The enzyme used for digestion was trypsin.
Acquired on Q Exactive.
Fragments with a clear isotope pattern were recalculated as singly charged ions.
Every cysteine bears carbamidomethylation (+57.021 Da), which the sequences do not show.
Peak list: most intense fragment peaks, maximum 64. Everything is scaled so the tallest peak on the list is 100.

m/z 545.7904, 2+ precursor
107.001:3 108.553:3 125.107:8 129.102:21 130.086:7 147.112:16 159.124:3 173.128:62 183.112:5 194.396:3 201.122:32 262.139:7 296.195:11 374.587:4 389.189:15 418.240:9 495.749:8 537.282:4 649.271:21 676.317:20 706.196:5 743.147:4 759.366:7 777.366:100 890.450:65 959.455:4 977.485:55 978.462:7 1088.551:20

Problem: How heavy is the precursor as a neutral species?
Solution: 1089.566 Da, the result of (m/z minus 1.00728) times 2.

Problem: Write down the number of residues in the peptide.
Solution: Its length is 9 residues.

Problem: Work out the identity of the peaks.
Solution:
147.112	y1 +K
262.139	y2 +D
418.240	y3 +R
676.317	y5 +EE
777.366	y6 +T
389.189	y6++
890.450	y7 +I
977.485	y8 +S
201.122	b2 +LS
129.102	y1-H2O
130.086	y1-NH3
759.366	y6-H2O
183.112	b2-H2O
296.195	b3-H2O
173.128	a2

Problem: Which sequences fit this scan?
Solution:
  LSITEERDK (high, 99%)